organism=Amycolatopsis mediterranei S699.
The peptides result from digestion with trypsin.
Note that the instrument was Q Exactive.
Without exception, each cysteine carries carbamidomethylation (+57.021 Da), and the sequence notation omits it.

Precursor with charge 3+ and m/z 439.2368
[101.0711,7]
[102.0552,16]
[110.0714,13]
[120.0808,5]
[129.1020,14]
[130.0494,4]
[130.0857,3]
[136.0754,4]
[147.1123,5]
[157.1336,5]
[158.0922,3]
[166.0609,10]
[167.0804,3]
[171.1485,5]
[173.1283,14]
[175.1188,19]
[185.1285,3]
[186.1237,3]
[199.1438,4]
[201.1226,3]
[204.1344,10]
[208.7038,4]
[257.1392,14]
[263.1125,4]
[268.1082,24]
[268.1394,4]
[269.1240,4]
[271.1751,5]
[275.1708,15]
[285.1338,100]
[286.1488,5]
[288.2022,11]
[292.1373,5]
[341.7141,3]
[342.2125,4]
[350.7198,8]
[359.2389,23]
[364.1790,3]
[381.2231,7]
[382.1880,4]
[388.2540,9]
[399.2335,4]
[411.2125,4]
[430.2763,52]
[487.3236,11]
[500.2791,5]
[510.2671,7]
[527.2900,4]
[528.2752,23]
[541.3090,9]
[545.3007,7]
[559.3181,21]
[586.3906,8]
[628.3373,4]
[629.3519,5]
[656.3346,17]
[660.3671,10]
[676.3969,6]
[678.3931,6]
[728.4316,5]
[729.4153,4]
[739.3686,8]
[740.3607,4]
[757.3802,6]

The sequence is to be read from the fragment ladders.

The precursor ion (m/z 439.2368, charge 3+) has a neutral mass of 1314.689 Da.

From a start of water plus a proton (19.018), the y ions read from the C-terminal end:
y1 175.1188: +156.1010 = R
y2 288.2022: +113.0834 = L/I
y3 359.2389: +71.0367 = A
y4 430.2763: +71.0374 = A
y5 559.3181: +129.0418 = E
y6 660.3671: +101.0490 = T
Delta mass, final y ion to intact peptide (MH+): 655.33 = an unresolved gap

b ions read from the N-terminal end; the starting point is a proton (1.007):
b2 286.1488: +285.1415 = maybe E + R, or V + W; order not shown
b3 399.2335: +113.0847 = L/I
b4 528.2752: +129.0417 = E
b5 656.3346: +128.0594 = Q
b6 757.3802: +101.0456 = T

These singly charged ions give only part of the sequence: [285.1415 Da]LEQTEAALR. Mass does not tell L from I, so L stands for either.

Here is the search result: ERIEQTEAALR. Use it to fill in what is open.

- ER: calculated 285.144, observed 285.1415
Total: 1314.689 Da calculated, 1314.689 Da from the precursor.

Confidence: firm, 99%
Marked peaks: 175.1188 -> y1+, 288.2022 -> y2+, 359.2389 -> y3+, 430.2763 -> y4+, 559.3181 -> y5+, 660.3671 -> y6+, 286.1488 -> b2+, 399.2335 -> b3+, 528.2752 -> b4+, 656.3346 -> b5+, 757.3802 -> b6+, 158.0922 -> y1-NH3+, 271.1751 -> y2-NH3+, 342.2125 -> y3-NH3+, 541.3090 -> y5-H2O+, 268.1394 -> b2-H2O+, 269.1240 -> b2-NH3+, 381.2231 -> b3-H2O+, 510.2671 -> b4-H2O+, 739.3686 -> b6-H2O+, 740.3607 -> b6-NH3+, 102.0552 -> a1+, 500.2791 -> a4+, 628.3373 -> a5+, 157.1336 -> internal AL-CO, 185.1285 -> internal AL, 527.2900 -> internal RIEQ, 101.0711 -> Q immonium
Probably co-isolated: VKKGDTVVVIAGK (3+, m/z 438.61): 147.1123 -> y1+, 204.1344 -> y2+, 275.1708 -> y3+, 388.2540 -> y4+, 487.3236 -> y5+, 586.3906 -> y6+, 728.4316 -> b7+